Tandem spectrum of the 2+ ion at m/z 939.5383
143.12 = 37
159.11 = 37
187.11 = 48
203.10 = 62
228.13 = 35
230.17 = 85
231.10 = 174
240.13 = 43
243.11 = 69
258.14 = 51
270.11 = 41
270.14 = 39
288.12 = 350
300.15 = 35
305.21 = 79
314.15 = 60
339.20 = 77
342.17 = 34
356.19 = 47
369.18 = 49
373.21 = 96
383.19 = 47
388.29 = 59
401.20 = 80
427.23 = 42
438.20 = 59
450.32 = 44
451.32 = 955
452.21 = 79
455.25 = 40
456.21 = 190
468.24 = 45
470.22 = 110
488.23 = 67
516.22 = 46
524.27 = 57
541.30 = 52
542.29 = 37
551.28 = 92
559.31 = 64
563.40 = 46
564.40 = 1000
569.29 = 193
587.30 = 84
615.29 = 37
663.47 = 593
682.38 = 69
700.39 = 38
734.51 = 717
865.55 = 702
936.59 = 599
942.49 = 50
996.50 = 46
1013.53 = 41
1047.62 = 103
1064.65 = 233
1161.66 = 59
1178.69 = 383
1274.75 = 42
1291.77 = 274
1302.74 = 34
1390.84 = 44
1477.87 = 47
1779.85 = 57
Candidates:
#1 TEGLSVLNQAMAVIK(tmtpro) [99%]
Molecular formula: C76[13C]7H145N19[15N]2O25S
Cleavages seen: 13 of 14
From protein: Eukaryotic translation initiation factor 2 subunit 1 (Eif2s1, P68101)
Protein positions: 245-259
Species: Rattus norvegicus
Precursor neutral mass: 1877.062 Da
Marked peaks:
159.11 internal-SV-28
187.11 internal-SV
203.10 a2
228.13 internal-LN
231.10 b2
240.13 internal-GLS-18
243.11 internal-NQ
258.14 internal-GLS
270.11 b3-18
288.12 b3
300.15 internal-EGL
305.21 intact tag
314.15 internal-NQA
356.19 internal-LNQ
373.21 a4
383.19 b4-18
401.20 b4
427.23 internal-LNQA
451.32 y1
470.22 b5-18
488.23 b5
559.31 a6
564.40 y2
569.29 b6-18
587.30 b6
663.47 y3
682.38 b7-18
700.39 b7
734.51 y4
865.55 y5
936.59 y6
942.49 b9
996.50 b10-17
1013.53 b10
1047.62 y7-17
1064.65 y7
1161.66 y8-17
1178.69 y8
1274.75 y9-17
1291.77 y9
1390.84 y10
1477.87 y11

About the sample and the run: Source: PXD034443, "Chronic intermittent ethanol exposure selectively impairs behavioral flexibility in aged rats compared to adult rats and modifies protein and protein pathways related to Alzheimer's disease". Sample from Rattus norvegicus. Sample conditions: material: hippocampus; time: young adult (8 weeks old at start); tmt mix: ethanol gavage and water gavage rats; fraction: 7. Proteins were subjected to digestion with trypsin. The instrument in this experiment was Q Exactive HF.